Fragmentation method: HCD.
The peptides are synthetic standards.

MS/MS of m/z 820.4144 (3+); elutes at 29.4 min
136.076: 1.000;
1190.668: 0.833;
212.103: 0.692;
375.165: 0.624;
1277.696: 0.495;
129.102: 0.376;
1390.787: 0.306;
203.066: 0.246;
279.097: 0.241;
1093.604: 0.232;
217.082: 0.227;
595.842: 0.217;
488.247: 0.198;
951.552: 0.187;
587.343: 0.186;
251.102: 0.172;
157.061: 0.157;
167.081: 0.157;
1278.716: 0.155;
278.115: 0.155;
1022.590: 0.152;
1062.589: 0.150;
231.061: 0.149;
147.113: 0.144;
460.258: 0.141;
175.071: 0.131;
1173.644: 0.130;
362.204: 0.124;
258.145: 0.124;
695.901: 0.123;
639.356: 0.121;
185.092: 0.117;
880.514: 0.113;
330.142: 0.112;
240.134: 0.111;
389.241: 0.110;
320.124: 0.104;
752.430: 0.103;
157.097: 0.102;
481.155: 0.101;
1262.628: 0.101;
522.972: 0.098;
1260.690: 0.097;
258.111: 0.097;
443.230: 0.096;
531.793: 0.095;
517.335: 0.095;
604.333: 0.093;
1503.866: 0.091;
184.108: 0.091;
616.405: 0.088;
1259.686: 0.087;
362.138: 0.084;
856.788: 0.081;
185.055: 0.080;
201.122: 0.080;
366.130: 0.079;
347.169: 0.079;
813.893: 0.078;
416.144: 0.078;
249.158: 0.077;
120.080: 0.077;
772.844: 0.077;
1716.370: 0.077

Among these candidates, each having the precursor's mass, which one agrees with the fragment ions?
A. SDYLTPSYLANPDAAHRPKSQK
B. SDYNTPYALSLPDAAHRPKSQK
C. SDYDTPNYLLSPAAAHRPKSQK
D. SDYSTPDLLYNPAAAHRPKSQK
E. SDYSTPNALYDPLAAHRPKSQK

Option C, SDYDTPNYLLSPAAAHRPKSQK. Matched b and y ions stand at 8 for A, 8 for B, 18 for C, 11 for D and 8 for E.

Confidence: confident
Ion assignments: 129.102 is y1-H2O, 136.076 is immonium Y, 147.113 is y1, 157.097 is internal-SP-CO, 167.081 is internal-SP-H2O, 175.071 is a2, 184.108 is internal-PN-CO, 185.055 is b2-H2O, 185.092 is internal-SP, 201.122 is internal-LS, 203.066 is b2, 212.103 is internal-PN, 217.082 is internal-DT, 240.134 is internal-PAA, 251.102 is internal-DY-CO, 258.145 is y2-NH3, 278.115 is internal-NY, 279.097 is internal-DY, 362.204 is y3, 366.130 is b3, 375.165 is internal-PNY, 481.155 is b4, 488.247 is internal-PNYL, 587.343 is y5, 595.842 is y11 2+, 604.333 is internal-PAAAHR, 639.356 is y12 2+, 695.901 is y13 2+, 752.430 is y14 2+, 880.514 is y7, 951.552 is y8, 1022.590 is y9, 1093.604 is y10, 1173.644 is y11-NH3, 1190.668 is y11, 1259.686 is y12-H2O, 1260.690 is y12-NH3, 1277.696 is y12, 1390.787 is y13, 1503.866 is y14